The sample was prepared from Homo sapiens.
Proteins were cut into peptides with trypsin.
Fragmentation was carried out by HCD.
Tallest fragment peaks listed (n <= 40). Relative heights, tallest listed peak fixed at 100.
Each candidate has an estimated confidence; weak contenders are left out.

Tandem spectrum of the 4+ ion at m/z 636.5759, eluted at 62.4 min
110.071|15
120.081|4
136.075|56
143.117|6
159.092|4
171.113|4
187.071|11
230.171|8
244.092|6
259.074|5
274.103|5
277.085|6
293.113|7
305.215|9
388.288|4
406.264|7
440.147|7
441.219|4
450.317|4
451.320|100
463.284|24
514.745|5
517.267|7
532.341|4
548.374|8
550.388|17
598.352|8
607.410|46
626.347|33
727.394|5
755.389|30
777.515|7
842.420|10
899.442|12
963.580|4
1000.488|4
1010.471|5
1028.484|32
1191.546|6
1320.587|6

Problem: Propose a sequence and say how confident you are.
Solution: [TMTpro]-TGYESGEYEM[Oxidation]LGEGLGVK[TMTpro]
How sure: secure, 99%

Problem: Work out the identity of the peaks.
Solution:
* 451.320 = y1
* 550.388 = y2
* 607.410 = y3
* 777.515 = y5
* 963.580 = y7
* 406.264 = b1
* 463.284 = b2
* 626.347 = b3
* 755.389 = b4
* 842.420 = b5
* 899.442 = b6
* 1028.484 = b7
* 1191.546 = b8
* 1320.587 = b9
* 1010.471 = b7-H2O
* 598.352 = a3
* 727.394 = a4
* 1000.488 = a7
* 143.117 = internal LG-CO
* 171.113 = internal LG
* 187.071 = internal GE
* 244.092 = internal GEG
* 259.074 = internal EM[Oxidation]-H2O
* 274.103 = internal ESG
* 277.085 = internal EM[Oxidation]
* 293.113 = internal YE
* 440.147 = internal YEM[Oxidation]
* 136.075 = imm(Y)
* 305.215 = intact tag

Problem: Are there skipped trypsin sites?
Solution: The peptide contains none.

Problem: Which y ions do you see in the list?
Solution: y1, y2, y3, y5 and y7.